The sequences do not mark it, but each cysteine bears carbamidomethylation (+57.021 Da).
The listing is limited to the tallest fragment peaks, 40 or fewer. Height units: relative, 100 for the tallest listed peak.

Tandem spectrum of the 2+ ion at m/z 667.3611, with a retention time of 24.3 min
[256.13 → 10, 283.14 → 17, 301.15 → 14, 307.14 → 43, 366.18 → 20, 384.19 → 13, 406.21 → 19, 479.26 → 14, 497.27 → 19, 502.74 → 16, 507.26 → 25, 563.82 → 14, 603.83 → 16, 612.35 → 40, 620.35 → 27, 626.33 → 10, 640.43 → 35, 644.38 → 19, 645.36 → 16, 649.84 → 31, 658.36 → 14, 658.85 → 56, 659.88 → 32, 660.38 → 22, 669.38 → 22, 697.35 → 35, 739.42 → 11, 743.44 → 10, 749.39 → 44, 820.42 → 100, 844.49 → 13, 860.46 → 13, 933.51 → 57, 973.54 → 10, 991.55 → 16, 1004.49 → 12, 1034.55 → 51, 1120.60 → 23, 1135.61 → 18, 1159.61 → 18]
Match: GREFTVGLLGER
Estimated probability: 90%
Modified residues: none
Calculated monoisotopic mass: 1332.7150 Da
Error: -5.5 ppm
Matched intensity: 18%
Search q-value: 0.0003
Source protein: D-alanine-D-alanine ligase family protein (MXAN_4097, Q1D4Z8)
Position in protein: 539-550
Peak assignments:
[256.13 → 10 "?", 283.14 → 17 "?", 301.15 → 14 "?", 307.14 → 43 "?", 366.18 → 20 "?", 384.19 → 13 "?", 406.21 → 19 "?", 479.26 → 14 "?", 497.27 → 19 "?", 502.74 → 16 "?", 507.26 → 25 "?", 563.82 → 14 "?", 603.83 → 16 "?", 612.35 → 40 "?", 620.35 → 27 "?", 626.33 → 10 "?", 640.43 → 35 "?", 644.38 → 19 "?", 645.36 → 16 "?", 649.84 → 31 "?", 658.36 → 14 "parent-H2O 2+", 658.85 → 56 "parent-NH3 2+", 659.88 → 32 "?", 660.38 → 22 "?", 669.38 → 22 "?", 697.35 → 35 "?", 739.42 → 11 "?", 743.44 → 10 "y7", 749.39 → 44 "?", 820.42 → 100 "?", 844.49 → 13 "y8", 860.46 → 13 "b8", 933.51 → 57 "?", 973.54 → 10 "b9", 991.55 → 16 "y9", 1004.49 → 12 "?", 1034.55 → 51 "?", 1120.60 → 23 "y10", 1135.61 → 18 "?", 1159.61 → 18 "b11"]

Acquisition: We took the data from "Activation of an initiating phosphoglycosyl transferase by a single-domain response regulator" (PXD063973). The specimen is from Myxococcus xanthus DK 1622. The sample: strain: DK1622 background; material: cells. The enzyme used for digestion was trypsin. Recorded with HCD fragmentation (instrument: Orbitrap Exploris 480).